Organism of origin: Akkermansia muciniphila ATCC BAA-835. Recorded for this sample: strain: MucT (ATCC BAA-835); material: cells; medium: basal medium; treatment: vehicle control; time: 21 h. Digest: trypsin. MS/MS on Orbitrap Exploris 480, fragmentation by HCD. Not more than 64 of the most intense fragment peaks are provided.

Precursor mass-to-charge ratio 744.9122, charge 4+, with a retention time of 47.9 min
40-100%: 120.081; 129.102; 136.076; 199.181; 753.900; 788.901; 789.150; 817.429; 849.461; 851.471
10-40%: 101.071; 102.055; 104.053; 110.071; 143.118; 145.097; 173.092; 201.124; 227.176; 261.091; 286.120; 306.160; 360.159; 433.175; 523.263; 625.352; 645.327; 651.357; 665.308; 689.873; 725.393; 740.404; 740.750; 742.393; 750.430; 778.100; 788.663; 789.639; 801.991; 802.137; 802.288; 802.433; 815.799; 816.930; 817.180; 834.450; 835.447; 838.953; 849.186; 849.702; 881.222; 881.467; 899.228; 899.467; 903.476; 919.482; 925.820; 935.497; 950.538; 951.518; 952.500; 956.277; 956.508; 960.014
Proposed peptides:
- ATMEVILATKIEGLGAEADLVTVKAGYGR - 99%
Modified residues: none
Molecular formula: C131H222N34O42S
Precursor error: +6.6 ppm
Explained intensity: 39%
Backbone bonds with an ion: 17 of 28
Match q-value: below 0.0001
Annotation:
| m/z | ion |
|---|---|
| 523.263 | y5 |
| 651.357 | y6 |
| 750.430 | y7 |
| 851.471 | y8 |
| 950.538 | y9 |
| 625.352 | y12^2+ |
| 689.873 | y13^2+ |
| 725.393 | y14^2+ |
| 753.900 | y15^2+ |
| 838.953 | y17^2+ |
| 903.476 | y18^2+ |
| 960.014 | y19^2+ |
| 740.404 | y22^3+ |
| 778.100 | y23^3+ |
| 815.799 | y24^3+ |
| 935.497 | y27^3+ |
| 173.092 | b2 |
| 433.175 | b4 |
| 645.327 | b6 |
| 834.450 | y8-NH3 |
| 951.518 | y19-NH3^2+ |
| 286.120 | b3-H2O |
| 145.097 | a2 |
| 360.159 | internal-MEV |
| 102.055 | immonium E |
| 104.053 | immonium M |
| 136.076 | immonium Y |